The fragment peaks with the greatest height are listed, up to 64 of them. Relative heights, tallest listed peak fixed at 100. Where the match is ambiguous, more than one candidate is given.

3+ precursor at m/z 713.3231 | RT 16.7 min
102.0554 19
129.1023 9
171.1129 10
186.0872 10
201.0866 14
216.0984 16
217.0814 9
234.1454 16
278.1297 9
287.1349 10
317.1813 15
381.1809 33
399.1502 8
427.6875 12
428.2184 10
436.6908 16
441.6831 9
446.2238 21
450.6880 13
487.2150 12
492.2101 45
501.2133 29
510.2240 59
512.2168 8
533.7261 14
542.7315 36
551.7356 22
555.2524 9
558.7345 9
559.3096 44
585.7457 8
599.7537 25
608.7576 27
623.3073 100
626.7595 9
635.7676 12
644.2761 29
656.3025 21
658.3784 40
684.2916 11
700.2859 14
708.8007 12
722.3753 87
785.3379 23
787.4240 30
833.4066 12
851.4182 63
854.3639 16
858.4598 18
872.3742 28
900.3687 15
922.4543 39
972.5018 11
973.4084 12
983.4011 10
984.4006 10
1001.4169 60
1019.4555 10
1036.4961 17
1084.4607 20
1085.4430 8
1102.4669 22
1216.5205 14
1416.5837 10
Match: TPGREDESETNAEVIEM[Oxidation]SK (0.99)
Mods: oxidation on M17; Explained intensity: 88%; Backbone bonds with an ion: 12 of 18; Protein: PTS system, glucose-specific IIBC component (ptsG-BC, Q183A0); Protein's organism: Clostridioides difficile; Precursor neutral mass: 2136.947 Da
Ion assignments:
623.3073 → y5
722.3753 → y6
851.4182 → y7
1001.4169 → b9
510.2240 → y4
492.2101 → y4-H2O
559.3096 → y5-CH4SO
658.3784 → y6-CH4SO
922.4543 → y8
542.7315 → b10-H2O²⁺
381.1809 → y3
787.4240 → y7-CH4SO
644.2761 → b12²⁺
501.2133 → b9²⁺
872.3742 → b8
608.7576 → b11²⁺
599.7537 → b11-H2O²⁺
785.3379 → b7
551.7356 → b10²⁺
1102.4669 → b10
446.2238 → y4-CH4SO
656.3025 → b6
1084.4607 → b10-H2O
102.0554 → E immonium
858.4598 → y8-CH4SO
1036.4961 → y9
854.3639 → b8-H2O
234.1454 → y2
216.0984 → internal TN
436.6908 → b8²⁺
317.1813 → y3-CH4SO
201.0866 → internal AE
700.2859 → b13-NH3²⁺
427.6875 → b8-H2O²⁺
635.7676 → b12-NH3²⁺
708.8007 → b13²⁺
833.4066 → y7-H2O
684.2916 → internal PGREDE
972.5018 → y9-CH4SO
984.4006 → b9-NH3
983.4011 → b9-H2O
1416.5837 → b13
171.1129 → a2
287.1349 → internal TNA
186.0872 → internal NA
555.2524 → internal PGRED
129.1023 → y1-H2O
217.0814 → internal ES
1085.4430 → b10-NH3

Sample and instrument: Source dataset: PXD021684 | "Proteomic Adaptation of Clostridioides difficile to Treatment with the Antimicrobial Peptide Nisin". Species: Clostridioides difficile 630. Conditions of this sample: strain: 630Δerm; genotype: wild type; material: cells; medium: brain heart infusion; treatment: none (control, before nisin); time: 0 min; extract: membrane fraction; method: Q Exactive, top10 DDA. The proteins underwent trypsin digestion. Ions fragmented via HCD.